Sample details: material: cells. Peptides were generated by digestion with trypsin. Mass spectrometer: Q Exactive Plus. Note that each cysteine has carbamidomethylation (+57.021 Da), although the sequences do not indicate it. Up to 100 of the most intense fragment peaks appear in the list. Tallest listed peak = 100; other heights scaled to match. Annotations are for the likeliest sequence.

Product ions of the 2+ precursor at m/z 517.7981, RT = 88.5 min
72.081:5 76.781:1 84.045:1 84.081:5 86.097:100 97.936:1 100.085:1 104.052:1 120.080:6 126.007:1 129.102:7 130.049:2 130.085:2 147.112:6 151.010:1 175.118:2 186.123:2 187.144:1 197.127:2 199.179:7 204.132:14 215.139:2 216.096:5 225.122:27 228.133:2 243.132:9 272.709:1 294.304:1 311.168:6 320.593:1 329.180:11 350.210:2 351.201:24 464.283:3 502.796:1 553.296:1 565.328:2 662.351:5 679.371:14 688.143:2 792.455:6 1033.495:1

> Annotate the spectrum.
147.11: y_1; 204.13: y_2; 351.20: y_3; 464.28: y_4; 565.33: y_5; 679.37: y_6; 792.46: y_7; 130.05: b_1; 243.13: b_2; 129.10: y_1-H2O; 130.09: y_1-NH3; 186.12: y_2-H2O; 662.35: y_6-NH3; 225.12: b_2-H2O; 553.30: b_5-H2O; 215.14: a_2; 216.10: NT internal; 228.13: LN internal; 311.17: LNT-H2O internal; 329.18: LNT internal; 84.08: immonium K-NH3; 86.10: immonium L/I; 120.08: immonium F

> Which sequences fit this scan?
(+42.01)-SLLNTIFGK
Confidence: very high, 99%

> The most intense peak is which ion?
That's immonium L/I at m/z 86.097, in other words the immonium ion of leucine or isoleucine.

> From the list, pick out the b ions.
b1 and b2.

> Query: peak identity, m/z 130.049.
The peak at m/z 130.049 is assigned to b_1, which represents the first residue (S), charge 1+.

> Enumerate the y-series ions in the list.
y1, y2, y3, y4, y5, y6 and y7.